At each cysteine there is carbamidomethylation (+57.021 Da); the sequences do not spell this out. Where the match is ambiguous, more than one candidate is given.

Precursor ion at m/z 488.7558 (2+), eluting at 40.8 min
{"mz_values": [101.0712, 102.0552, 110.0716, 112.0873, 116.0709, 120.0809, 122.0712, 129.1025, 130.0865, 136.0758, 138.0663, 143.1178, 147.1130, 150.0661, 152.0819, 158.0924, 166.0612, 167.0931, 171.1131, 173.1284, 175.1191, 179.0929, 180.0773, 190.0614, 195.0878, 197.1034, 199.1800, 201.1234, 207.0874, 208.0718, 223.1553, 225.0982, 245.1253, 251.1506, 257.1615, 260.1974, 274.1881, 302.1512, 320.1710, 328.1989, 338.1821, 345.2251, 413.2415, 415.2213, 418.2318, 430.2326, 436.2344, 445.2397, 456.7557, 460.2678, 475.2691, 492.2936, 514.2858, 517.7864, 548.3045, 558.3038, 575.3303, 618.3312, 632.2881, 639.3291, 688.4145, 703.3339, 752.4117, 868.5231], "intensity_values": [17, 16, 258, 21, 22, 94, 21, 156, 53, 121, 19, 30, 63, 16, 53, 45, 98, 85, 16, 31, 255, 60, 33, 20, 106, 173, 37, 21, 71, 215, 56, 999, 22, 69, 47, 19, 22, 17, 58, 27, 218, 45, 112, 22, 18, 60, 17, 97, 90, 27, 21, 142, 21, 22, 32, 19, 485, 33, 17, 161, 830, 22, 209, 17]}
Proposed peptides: {"SHLM[Oxidation]FAVR": 0.98}
Elemental formula: C43H69N13O11S
Error: +1.0 ppm
Share of listed intensity explained: 74%
Bonds covered: 7 of 7
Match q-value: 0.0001
Order taken from the database: none
Peak annotations: 175.1191 [y1] | 274.1881 [y2] | 345.2251 [y3] | 492.2936 [y4] | 639.3291 [y5] | 320.1710 [y5 2+] | 752.4117 [y6] | 445.2397 [y7 2+] | 225.0982 [b2] | 338.1821 [b3] | 632.2881 [b5] | 158.0924 [y1-NH3] | 257.1615 [y2-NH3] | 328.1989 [y3-NH3] | 475.2691 [y4-NH3] | 575.3303 [y5-CH4SO] | 688.4145 [y6-CH4SO] | 413.2415 [y7-CH4SO 2+] | 207.0874 [b2-H2O] | 197.1034 [a2] | 456.7557 [prec-CH4SO 2+] | 143.1178 [internal AV-CO] | 171.1131 [internal AV] | 223.1553 [internal HL-CO] | 251.1506 [internal HL] | 110.0716 [imm H] | 112.0873 [imm R-NH3] | 120.0809 [imm F]

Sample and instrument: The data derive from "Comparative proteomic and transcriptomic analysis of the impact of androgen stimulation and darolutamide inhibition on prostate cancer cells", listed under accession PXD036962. The sample derives from Homo sapiens. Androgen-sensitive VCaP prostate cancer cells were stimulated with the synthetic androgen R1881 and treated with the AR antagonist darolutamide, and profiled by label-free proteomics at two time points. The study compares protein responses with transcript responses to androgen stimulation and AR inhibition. Experimental condition: strain: VCaP; material: prostate cancer cell line. Proteins were subjected to digestion with trypsin. Fragmentation: HCD; instrument: Q Exactive Plus.